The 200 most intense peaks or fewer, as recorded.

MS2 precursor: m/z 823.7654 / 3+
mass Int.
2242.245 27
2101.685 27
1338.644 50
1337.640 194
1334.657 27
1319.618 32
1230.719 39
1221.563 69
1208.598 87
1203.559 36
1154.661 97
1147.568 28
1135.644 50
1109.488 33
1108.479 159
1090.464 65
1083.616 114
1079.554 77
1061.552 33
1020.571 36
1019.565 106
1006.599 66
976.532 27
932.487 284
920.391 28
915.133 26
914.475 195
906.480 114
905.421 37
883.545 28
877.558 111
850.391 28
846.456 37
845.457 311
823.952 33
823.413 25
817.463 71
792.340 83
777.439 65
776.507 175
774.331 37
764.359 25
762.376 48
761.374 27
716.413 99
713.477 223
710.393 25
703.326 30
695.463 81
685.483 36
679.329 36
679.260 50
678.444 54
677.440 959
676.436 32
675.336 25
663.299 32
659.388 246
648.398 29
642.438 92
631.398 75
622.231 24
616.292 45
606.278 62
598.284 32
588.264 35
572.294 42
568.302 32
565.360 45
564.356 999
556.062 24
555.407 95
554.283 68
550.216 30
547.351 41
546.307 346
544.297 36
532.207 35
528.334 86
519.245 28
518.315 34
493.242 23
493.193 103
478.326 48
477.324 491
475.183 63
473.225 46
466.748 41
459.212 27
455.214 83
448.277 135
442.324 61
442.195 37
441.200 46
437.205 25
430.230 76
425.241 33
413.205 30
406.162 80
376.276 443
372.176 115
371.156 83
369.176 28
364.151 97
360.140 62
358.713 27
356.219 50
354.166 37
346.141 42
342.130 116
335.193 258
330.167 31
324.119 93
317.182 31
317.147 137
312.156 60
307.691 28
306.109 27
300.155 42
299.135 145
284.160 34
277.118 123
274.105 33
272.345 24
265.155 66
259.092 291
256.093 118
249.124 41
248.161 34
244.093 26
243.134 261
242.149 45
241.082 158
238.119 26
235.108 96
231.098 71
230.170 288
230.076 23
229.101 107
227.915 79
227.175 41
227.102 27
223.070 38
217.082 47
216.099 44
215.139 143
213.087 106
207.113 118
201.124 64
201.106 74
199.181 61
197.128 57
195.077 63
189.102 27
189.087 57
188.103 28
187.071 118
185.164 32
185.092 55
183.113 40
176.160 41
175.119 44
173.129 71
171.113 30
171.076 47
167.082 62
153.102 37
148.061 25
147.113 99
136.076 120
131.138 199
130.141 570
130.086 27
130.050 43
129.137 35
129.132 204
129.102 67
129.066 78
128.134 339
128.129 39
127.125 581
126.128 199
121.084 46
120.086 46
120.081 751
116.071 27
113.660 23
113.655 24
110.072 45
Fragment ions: 120.081 -> F immonium, 121.084 -> F immonium 13C, 126.128 -> tag reporter, 127.125 -> tag reporter, 128.129 -> tag reporter, 128.134 -> tag reporter, 129.132 -> tag reporter, 129.137 -> tag reporter, 130.141 -> tag reporter, 131.138 -> tag reporter, 171.076 -> b2-H2O, 189.087 -> b2, 230.170 -> tag ion, 256.093 -> int(GES-H2O), 274.105 -> int(GES), 299.135 -> b3-H2O, 300.155 -> int(IGE), 312.156 -> int(ETV-H2O), 317.147 -> b3, 330.167 -> int(ETV), 342.130 -> int(EET-H2O), 346.141 -> int(ESF-H2O), 354.166 -> int(EEI-H2O), 356.219 -> int(EIL), 360.140 -> int(EET), 364.151 -> int(ESF), 372.176 -> int(EEI), 376.276 -> y1, 406.162 -> int(FEE), 413.205 -> b4-NH3, 430.230 -> b4, 459.212 -> int(EETV), 473.225 -> int(LEET), 477.324 -> y2, 478.326 -> y2 13C, 493.193 -> int(ESFE), 519.245 -> int(FEEI), 564.356 -> y3, 565.360 -> y3 13C, 598.284 -> b6-H2O, 616.292 -> b6, 675.336 -> a7, 677.440 -> y4, 678.444 -> y4 13C, 703.326 -> b7, 776.507 -> y5, 850.391 -> b8, 877.558 -> y6, 1006.599 -> y7, 1090.464 -> b10-H2O, 1108.479 -> b10, 1109.488 -> b10 13C, 1135.644 -> y8, 1203.559 -> b11-H2O, 1221.563 -> b11, 1230.719 -> y9-H2O, 1334.657 -> b12
Peptide matches:
1. TSQIGESFEEILEETVISTK(+229.16)	very high, 99%
PTMs: a TMT 6/10/11-plex tag on K20
Formula: C105[13C]4H178N23[15N]O40
Calculated monoisotopic mass: 2468.2737 Da
Error: +0.3 ppm
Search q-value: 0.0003
Organism: Homo sapiens

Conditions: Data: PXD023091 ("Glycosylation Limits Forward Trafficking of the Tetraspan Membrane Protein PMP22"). Species of origin: Homo sapiens. The proteins had been digested by trypsin. Ion dissociation was performed by HCD.